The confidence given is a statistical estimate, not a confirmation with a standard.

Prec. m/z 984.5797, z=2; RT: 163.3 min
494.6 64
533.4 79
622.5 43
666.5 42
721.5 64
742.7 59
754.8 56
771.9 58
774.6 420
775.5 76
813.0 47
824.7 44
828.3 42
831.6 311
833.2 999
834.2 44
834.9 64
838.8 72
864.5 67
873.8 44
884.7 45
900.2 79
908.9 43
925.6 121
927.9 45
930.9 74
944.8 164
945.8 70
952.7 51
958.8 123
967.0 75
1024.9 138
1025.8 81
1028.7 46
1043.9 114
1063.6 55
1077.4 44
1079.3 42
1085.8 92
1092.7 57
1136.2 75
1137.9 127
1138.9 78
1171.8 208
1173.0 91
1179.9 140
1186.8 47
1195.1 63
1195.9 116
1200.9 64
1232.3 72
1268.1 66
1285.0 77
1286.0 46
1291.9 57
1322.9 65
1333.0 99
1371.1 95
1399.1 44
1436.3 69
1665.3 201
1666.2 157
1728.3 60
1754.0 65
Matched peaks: 533.4 = y5, 774.6 = y8, 831.6 = y9, 944.8 = y10, 1043.9 = y11, 1171.8 = y13, 1285.0 = y14, 1665.3 = y18, 833.2 = y18++, 925.6 = b9, 1024.9 = b10, 1137.9 = b11, 1195.1 = b12, 1322.9 = b14, 666.5 = b6-H2O, 775.5 = y8 13C, 945.8 = y10 13C, 1025.8 = b10 13C, 1138.9 = b11 13C, 1286.0 = y14 13C, 1666.2 = y18 13C
Candidates, best first: {"[Carbamidomethyl]-FVPGILIGAVIGGAISLADK": "40%"}

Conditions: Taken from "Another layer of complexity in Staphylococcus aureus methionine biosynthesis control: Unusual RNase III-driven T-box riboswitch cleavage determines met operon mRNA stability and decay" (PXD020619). The specimen is from Staphylococcus aureus subsp. aureus str. Newman. The sample: strain: Newman; material: cells; medium: chemically defined medium without methionine; treatment: methionine addition after methionine deprivation; dose: 10 mM methionine; time: 60 min after methionine addition; method: Orbitrap Elite, label-free. Proteins were cut into peptides with trypsin. Peptides were fragmented with CID. Fragments were measured at unit resolution, so match them within 0.5 m/z.